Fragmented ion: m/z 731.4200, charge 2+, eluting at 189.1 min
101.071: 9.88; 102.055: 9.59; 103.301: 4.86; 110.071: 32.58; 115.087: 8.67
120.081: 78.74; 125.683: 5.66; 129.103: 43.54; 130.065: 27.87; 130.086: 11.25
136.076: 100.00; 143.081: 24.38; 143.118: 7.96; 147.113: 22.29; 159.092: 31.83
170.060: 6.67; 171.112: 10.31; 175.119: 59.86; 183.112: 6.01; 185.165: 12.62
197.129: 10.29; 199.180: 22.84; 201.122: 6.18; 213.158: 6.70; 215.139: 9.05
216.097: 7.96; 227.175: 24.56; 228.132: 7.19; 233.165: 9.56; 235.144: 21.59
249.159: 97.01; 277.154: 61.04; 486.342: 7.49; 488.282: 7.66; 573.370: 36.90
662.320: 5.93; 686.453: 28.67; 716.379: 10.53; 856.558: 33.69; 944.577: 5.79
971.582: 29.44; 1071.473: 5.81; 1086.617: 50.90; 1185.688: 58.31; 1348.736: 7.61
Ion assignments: 136.076 (immonium Y), 143.118 (int. GL-CO), 171.112 (int. GL), 175.119 (y1), 183.112 (int. IS-H2O), 185.165 (int. LV-CO), 199.180 (int. LI-CO), 201.122 (int. IS), 213.158 (int. LV), 227.175 (int. LI), 249.159 (a2), 277.154 (b2), 486.342 (y4), 573.370 (y5), 686.453 (y6), 856.558 (y8), 971.582 (y9), 1086.617 (y10), 1185.688 (y11), 1348.736 (y12)
Peptide: IYVDDGLISLVVR
Posterior probability: 0.99
Elemental formula: C67H112N16O20
Calculated monoisotopic mass: 1460.8239 Da
Mass error: +1.1 ppm
Cleavages seen: 9 of 12
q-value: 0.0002
From protein: Pyruvate kinase (PKM, A0A674HRJ9)
Residues: 218-230
Protein's organism: Taeniopygia guttata
Measured neutral mass: 1460.825 Da
Residues whose order the peaks leave open: G6-L7, L10-V12

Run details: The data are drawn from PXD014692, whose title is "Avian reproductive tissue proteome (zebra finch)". This one is from Taeniopygia guttata. Protein cleavage by trypsin. The instrument was Q Exactive, and the fragmentation method was HCD.